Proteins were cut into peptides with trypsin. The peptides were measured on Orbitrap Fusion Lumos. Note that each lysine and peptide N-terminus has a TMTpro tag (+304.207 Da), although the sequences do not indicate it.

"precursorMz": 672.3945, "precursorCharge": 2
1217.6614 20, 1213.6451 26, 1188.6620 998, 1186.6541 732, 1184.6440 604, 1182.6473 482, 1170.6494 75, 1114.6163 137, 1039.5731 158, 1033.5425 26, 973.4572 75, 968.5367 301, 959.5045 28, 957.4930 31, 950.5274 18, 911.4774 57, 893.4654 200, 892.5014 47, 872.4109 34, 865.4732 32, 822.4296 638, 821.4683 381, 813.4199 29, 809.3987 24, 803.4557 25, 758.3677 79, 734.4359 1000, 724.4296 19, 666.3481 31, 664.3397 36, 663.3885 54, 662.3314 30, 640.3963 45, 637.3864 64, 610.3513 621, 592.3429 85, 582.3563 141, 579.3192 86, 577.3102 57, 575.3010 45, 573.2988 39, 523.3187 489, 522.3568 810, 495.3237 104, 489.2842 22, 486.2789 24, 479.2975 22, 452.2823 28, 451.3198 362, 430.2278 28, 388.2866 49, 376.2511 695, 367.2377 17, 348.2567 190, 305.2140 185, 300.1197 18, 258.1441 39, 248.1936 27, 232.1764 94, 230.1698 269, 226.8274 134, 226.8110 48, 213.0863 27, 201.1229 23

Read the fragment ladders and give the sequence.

For precursor m/z 672.3945 and charge 2+: neutral mass 1342.774 Da.

y ions, from the C-terminus, starting at water plus a proton (19.018):
y1 451.3198: +432.3020 = K(+304.21)
y2 522.3568: +71.0370 = A
y3 637.3864: +115.0296 = D
y4 734.4359: +97.0495 = P
y5 821.4683: +87.0324 = S
y6 968.5367: +147.0684 = F
Last y ion to whole peptide (MH+): 375.25 = A with the terminal +304.21

Series: b; read from: N-terminus; start: a proton (1.007):
b1 376.2511: +375.2438 = A with the terminal +304.21
b2 523.3187: +147.0676 = F
b3 610.3513: +87.0326 = S
b5 822.4296: +212.0783 = maybe D + P; order not shown
b6 893.4654: +71.0358 = A
The whole peptide (MH+ - H2O) lies 432.31 above the last b ion, matching K(+304.21)

The match is the peptide AFSPDAK. Its calculated mass is 1342.774 Da.

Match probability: 99%
Identified fragments: 451.3198: y1 | 522.3568: y2 | 637.3864: y3 | 734.4359: y4 | 821.4683: y5 | 968.5367: y6 | 376.2511: b1 | 523.3187: b2 | 610.3513: b3 | 822.4296: b5 | 893.4654: b6 | 803.4557: y5-H2O | 950.5274: y6-H2O | 592.3429: b3-H2O | 348.2567: a1 | 495.3237: a2 | 582.3563: a3 | 865.4732: a6 | 663.3885: prec-H2O++ | 213.0863: internal PD | 300.1197: internal SPD | 305.2140: intact tag